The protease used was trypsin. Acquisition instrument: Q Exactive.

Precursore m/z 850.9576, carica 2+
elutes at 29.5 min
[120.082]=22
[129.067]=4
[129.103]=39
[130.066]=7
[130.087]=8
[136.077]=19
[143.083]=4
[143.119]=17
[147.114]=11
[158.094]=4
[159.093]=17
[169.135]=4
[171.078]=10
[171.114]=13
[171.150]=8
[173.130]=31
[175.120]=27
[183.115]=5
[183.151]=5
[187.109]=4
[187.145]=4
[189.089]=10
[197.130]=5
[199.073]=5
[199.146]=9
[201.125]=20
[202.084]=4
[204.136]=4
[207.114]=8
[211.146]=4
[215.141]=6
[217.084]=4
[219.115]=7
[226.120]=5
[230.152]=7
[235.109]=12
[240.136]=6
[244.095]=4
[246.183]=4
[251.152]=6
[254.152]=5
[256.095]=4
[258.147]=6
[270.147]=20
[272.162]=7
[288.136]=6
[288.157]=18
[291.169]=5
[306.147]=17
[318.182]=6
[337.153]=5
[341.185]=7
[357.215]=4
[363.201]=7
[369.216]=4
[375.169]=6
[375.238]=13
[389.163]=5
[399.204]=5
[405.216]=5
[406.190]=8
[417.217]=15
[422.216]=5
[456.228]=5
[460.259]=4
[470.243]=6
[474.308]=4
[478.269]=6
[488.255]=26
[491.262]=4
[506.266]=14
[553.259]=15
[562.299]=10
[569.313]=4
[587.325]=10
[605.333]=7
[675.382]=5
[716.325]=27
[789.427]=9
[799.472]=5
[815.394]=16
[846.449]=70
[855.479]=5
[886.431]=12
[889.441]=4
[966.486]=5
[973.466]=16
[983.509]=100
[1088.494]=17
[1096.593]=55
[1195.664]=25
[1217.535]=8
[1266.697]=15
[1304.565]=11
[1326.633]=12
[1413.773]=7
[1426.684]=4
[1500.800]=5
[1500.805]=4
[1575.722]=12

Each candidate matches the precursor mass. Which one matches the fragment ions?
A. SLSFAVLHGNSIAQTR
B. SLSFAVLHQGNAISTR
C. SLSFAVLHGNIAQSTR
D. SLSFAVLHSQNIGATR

C = SLSFAVLHGNIAQSTR.

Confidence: 99%
Annotated peaks:
mz,ion
120.08,Imm-F
143.12,internal-AV-CO
158.09,y1-NH3
171.08,internal-ST-H2O
171.11,internal-AV
173.13,a2
175.12,y1
183.12,b2-H2O
189.09,internal-ST
201.13,b2
207.11,internal-SF-CO
219.12,internal-FA
235.11,internal-SF
251.15,internal-LH
270.15,b3-H2O
288.14,internal-SFA-H2O
288.16,b3
306.15,internal-SFA
318.18,internal-FAV
363.20,y3
405.22,internal-SFAV
417.22,b4-H2O
422.22,internal-LHGN
478.27,a5
488.26,b5-H2O
491.26,y4
506.27,b5
562.30,y5
587.33,b6-H2O
605.33,b6
675.38,y6
789.43,y7
846.45,y8
855.48,b8
966.49,y9-NH3
983.51,y9
1096.59,y10
1195.66,y11
1266.70,y12
1413.77,y13
1500.80,y14